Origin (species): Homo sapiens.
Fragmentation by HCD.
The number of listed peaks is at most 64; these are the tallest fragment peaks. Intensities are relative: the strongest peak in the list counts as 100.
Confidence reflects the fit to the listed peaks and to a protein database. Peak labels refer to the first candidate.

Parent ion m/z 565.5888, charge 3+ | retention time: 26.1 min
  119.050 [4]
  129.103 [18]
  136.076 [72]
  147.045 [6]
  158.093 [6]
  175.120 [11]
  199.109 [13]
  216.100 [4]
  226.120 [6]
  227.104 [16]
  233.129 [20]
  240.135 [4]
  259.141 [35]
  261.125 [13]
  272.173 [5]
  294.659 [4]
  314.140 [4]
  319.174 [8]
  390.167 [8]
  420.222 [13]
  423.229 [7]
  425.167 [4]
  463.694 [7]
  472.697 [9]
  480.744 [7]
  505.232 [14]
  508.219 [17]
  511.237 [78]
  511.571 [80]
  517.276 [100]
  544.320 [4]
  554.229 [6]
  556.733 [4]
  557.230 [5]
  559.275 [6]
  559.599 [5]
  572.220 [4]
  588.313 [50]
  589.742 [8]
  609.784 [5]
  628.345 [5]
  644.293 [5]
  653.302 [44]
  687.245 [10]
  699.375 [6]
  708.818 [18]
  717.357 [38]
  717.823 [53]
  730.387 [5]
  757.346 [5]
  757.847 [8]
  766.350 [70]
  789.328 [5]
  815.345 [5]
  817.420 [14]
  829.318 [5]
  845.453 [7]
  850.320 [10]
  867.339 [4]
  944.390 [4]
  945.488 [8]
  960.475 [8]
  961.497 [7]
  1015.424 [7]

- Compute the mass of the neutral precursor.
  1693.745 Da, found by subtracting 1.00728 from the m/z and multiplying the difference by 3.

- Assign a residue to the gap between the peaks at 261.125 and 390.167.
  A gap of 129.042 fits glutamate (E), residue mass 129.043.

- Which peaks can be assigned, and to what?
    517.28 y5
  511.57 y14^3+ M+1
  511.24 y14^3+
  136.08 immonium Y
  766.35 y14^2+
  717.82 y13^2+
  588.31 y6
  653.30 y12^2+
  717.36 y7
  259.14 y5^2+
  233.13 a2
  708.82 y13-18^2+
  227.10 int. PE
  420.22 y4
  199.11 int. PT
  261.13 b2
  175.12 y1
  850.32 b7
  687.25 int. PESEED
  757.85 y14-18^2+ M+1
  319.17 y3
  390.17 b3
  960.48 y9
  480.74 y9^2+
  423.23 y8^2+
  845.45 y8
  158.09 y1-17
  554.23 b9^2+
  609.78 y11^2+
  757.35 y14-18^2+
  644.29 y12-18^2+
  294.66 y6^2+
  572.22 int. PESEE

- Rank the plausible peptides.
  YPESEEDKEAPTGSR
Match confidence: almost certain, 99%